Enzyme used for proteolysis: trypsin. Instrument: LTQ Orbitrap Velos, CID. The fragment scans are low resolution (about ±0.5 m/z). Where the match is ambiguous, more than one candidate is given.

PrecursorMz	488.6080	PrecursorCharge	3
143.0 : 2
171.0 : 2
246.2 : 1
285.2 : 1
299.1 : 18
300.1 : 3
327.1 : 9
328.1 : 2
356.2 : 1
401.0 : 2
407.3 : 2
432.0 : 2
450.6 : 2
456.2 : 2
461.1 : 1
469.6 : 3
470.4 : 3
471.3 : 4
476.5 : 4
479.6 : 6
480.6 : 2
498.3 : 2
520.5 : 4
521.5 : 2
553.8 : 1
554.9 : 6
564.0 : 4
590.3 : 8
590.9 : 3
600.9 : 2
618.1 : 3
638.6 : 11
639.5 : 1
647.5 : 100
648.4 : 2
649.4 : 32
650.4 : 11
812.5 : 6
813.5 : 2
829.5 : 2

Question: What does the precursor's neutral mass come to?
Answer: Evaluating 3 × (m/z − 1.00728) gives 1462.802 Da.

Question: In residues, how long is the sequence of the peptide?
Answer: Residue count: 13.

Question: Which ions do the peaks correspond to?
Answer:
mz,ion
476.5,y4
554.9,y9(2+)
590.3,y10(2+) +A
647.5,y11(2+) +N
469.6,b5
638.6,y11-H2O(2+)

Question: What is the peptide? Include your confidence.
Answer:
  GINAIYDKLTEVK, 99%

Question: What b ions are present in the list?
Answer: b5.

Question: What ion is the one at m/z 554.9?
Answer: m/z 554.9 is assigned as y9(2+), that is, the last 9 residues (IYDKLTEVK), charge 2+.